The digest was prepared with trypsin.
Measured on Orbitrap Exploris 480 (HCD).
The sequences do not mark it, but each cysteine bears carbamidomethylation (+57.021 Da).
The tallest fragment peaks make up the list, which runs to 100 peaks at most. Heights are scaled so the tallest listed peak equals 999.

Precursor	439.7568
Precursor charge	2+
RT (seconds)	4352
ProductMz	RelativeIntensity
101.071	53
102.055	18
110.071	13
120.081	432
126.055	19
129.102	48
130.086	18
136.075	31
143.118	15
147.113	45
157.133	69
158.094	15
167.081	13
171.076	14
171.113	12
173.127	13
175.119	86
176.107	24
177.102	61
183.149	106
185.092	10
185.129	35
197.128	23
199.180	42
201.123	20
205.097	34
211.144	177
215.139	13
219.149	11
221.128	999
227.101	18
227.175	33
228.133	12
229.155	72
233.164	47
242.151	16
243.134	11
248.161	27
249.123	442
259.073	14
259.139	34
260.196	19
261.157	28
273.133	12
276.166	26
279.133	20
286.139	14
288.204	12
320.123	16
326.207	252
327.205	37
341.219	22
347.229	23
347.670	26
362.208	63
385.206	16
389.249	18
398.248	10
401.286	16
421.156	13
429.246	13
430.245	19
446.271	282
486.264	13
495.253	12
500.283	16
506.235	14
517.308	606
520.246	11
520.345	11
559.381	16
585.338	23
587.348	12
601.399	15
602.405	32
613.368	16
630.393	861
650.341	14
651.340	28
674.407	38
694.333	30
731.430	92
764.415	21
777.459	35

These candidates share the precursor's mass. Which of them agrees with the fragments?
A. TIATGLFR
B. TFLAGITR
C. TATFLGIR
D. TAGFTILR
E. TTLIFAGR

It's B: TFLAGITR. Ion types: b and y; matched: 3 for A, 9 for B, 3 for C, 4 for D and 2 for E.

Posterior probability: 99%
Interpreted peaks: y1 175.12, y2 276.17, y3 389.25, y4 446.27, y5 517.31, y6 630.39, y7 777.46, b2 249.12, b3 362.21, y1-NH3 158.09, y2-NH3 259.14, y4-NH3 429.25, y5-NH3 500.28, y6-NH3 613.37, b6-H2O 585.34, a2 221.13, internal-GI-CO 143.12, internal-LA-CO 157.13, internal-GI 171.11, internal-LA 185.13, internal-IT-H2O 197.13, internal-IT 215.14, internal-FL-CO 233.16, internal-LAG 242.15, internal-FL 261.16, imm F 120.08
Apparently also in the isolation window: FGDLVVTK (2+), giving y1 147.11, b2 205.10, y2 248.16, b3 320.12, y3 347.23, y5 559.38, y6 674.41, y7 731.43